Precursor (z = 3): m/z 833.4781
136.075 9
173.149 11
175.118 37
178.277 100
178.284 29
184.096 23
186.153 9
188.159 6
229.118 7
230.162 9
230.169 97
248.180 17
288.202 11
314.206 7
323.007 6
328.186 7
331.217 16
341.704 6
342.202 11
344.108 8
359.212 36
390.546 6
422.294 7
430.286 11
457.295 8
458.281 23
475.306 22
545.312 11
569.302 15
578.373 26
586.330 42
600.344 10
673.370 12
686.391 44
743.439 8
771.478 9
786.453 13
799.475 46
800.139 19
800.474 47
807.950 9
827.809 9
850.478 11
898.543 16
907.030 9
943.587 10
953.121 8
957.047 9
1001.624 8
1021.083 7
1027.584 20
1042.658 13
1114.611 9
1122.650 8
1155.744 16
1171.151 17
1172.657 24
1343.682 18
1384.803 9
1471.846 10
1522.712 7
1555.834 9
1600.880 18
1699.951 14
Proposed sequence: (tmt)-EVK(succ)LVESGGDLVK(tmt)PGGSLR
Match confidence: about even, 45%
Alternatives: (tmt)-EVK(succ)LVESGGDLVK(tmt)PGGSIR (about even, 45%)
Leucine and isoleucine cannot be told apart here.
Labelled peaks (best match): {"tag ion": 230.169, "b4 isotope": 800.474, "b4": 799.475, "b3": 686.391, "y6": 586.330, "y1": 175.118, "b1": 359.212, "y9^2": 578.373, "b2": 458.281, "b6": 1027.584, "y14": 1600.880, "b10": 1343.682, "a1": 331.217, "b5": 898.543, "y9": 1155.744, "y6-17": 569.302, "y15": 1699.951, "y8": 1042.658, "y15^2": 850.478, "int K(succ)L": 342.202, "y2": 288.202, "a2": 430.286, "y7": 943.587, "y13": 1471.846, "b12": 1555.834, "b7": 1114.611, "a4": 771.478, "prec-17^3": 827.809, "b13^2": 957.047, "y12": 1384.803, "int K(succ)L-28": 314.206, "y17^2": 1021.083, "int VK(succ)": 328.186, "int VE": 229.118}

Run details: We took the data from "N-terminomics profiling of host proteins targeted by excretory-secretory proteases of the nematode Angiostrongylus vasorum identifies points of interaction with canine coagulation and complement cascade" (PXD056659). Organisms in this study: Canis lupus familiaris and Angiostrongylus vasorum. Protease used: trypsin. How were the spectra acquired? On Orbitrap Fusion Lumos, using HCD.